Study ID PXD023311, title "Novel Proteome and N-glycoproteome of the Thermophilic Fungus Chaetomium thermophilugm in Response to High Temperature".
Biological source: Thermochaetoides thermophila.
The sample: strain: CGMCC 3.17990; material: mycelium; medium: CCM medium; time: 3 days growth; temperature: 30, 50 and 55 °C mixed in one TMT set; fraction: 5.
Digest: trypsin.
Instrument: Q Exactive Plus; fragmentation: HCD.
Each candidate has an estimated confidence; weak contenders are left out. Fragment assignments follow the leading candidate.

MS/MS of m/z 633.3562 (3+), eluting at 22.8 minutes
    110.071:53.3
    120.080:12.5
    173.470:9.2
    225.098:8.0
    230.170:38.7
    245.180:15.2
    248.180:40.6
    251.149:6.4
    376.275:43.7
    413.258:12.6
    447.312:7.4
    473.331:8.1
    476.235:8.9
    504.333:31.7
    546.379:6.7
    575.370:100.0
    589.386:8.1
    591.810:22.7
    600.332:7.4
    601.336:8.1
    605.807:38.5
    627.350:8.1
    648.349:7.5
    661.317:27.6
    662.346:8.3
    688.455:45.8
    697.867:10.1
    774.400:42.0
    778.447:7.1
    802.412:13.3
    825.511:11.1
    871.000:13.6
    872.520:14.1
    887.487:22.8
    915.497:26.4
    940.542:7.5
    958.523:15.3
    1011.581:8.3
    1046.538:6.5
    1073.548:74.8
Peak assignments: y3 575.370, b8 1073.548, immonium H 110.071, y4 688.455, y1 376.275, b5 774.400, whole tag 230.170, b9^2 605.807, y2 504.333, b4 661.317, b6 887.487, b7 958.523, y5^2 413.258, y5 825.511, b11^2 697.867, b2 476.235, y7 1011.581, b10^2 662.346, parent-H2O^3 627.350, y6 940.542, int HL 251.149
Proposed sequence: [TMT6plex]-MDGQLLADHLAQK[TMT6plex]
Probability correct: 99%
Modified residues: a TMT 6/10/11-plex tag on the N-terminus and a TMT 6/10/11-plex tag on K13
Precursor error: -1.5 ppm
Share of listed intensity explained: 72%
Cleavages seen: 10 of 12
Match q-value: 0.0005
Taxon: Chaetomium thermophilum